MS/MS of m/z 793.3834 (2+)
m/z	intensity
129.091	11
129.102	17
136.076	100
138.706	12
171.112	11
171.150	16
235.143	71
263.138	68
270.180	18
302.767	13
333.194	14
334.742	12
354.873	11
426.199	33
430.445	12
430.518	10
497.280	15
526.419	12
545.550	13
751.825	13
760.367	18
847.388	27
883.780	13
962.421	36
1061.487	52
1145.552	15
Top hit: VYYVVDSPTNDWK (confidence 0.99)
Mods: none
Formula: C74H104N16O23
Theoretical neutral mass: 1584.7460 Da
Protein match: cytochrome-b5 reductase (LOC112281400, A0A2K1KNZ2)
Residues: 266-278
Observed mass: 1584.752 Da
Annotation: y1-18 at 129.102, immonium Y at 136.076, a2 at 235.143, b2 at 263.138, y2 at 333.194, b3 at 426.199, y6 at 760.367, y7 at 847.388, y8 at 962.421, y9 at 1061.487

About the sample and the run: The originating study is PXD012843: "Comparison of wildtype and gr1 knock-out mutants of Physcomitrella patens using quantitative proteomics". Organism of origin: Physcomitrium patens. Sample details: material: protonema; treatment: low light; mixed genotypes: wild type background (plastid roGFP2 sensor line) and gr1 knockout. Proteins were digested with trypsin. The spectra come from Q Exactive, and fragmentation was by HCD.